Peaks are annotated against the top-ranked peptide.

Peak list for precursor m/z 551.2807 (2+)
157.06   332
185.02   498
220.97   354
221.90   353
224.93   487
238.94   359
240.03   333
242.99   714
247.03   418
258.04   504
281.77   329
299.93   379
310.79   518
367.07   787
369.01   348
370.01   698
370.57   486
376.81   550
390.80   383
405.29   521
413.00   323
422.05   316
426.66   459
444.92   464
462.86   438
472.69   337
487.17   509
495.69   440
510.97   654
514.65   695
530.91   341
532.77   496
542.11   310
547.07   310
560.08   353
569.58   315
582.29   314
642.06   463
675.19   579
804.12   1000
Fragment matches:
m/z 547.07: y4
m/z 675.19: y5 +Q
m/z 804.12: y6 +E
m/z 185.02: b2 +AL
m/z 157.06: a2 or y1-H2O
m/z 542.11: precursor-H2O(2+)
Suggested sequence: ALIEQDQER 0.90
PTMs: none
Chemical formula: C45H76N14O18
Error: +0.6 ppm
Explained intensity: 16%
Cleavages seen: 4 of 8
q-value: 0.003
Protein: Trigger factor (tig, Q0KBK5)
Location: 317-325
Organism: Cupriavidus necator
Residues whose order the peaks leave open: A1-L2, D6-R9

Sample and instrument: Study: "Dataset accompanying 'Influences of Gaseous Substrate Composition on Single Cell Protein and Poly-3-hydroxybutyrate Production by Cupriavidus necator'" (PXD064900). This sample is of Cupriavidus necator H16 origin. Experimental condition: strain: H16 (ATCC 17699); material: cell pellet; medium: defined minimal medium DSM 55 modified. Peptides were generated by digestion with trypsin. The mass spectrometer used for acquisition was Orbitrap Fusion Lumos. Fragment m/z values are accurate only to about 0.5.